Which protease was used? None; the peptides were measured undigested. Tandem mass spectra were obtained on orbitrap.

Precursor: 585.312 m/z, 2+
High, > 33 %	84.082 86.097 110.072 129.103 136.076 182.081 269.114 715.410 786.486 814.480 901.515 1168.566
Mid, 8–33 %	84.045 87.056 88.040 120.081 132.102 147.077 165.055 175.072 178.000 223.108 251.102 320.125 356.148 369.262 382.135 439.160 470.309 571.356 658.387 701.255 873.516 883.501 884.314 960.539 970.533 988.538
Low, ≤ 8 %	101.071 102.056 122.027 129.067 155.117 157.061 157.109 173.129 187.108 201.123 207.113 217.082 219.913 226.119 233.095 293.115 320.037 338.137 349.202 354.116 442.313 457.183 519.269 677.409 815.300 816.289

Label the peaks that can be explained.
182.08 (y1), 269.11 (y2), 356.15 (y3), 470.31 (b4), 571.36 (b5), 658.39 (b6), 715.41 (b7), 814.48 (b8), 901.52 (b9), 988.54 (b10), 251.10 (y2-H2O), 338.14 (y3-H2O), 349.20 (b7-H2O^2+), 883.50 (b9-H2O), 970.53 (b10-H2O), 442.31 (a4), 786.49 (a8), 873.52 (a9), 147.08 (int. SS-CO), 157.06 (int. SS-H2O), 173.13 (int. VT-CO), 175.07 (int. SS), 187.11 (int. VS), 201.12 (int. VT), 86.10 (imm L/I), 136.08 (imm Y)

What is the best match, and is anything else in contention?
RTLVTSGVSSY
Assignment confidence: 99%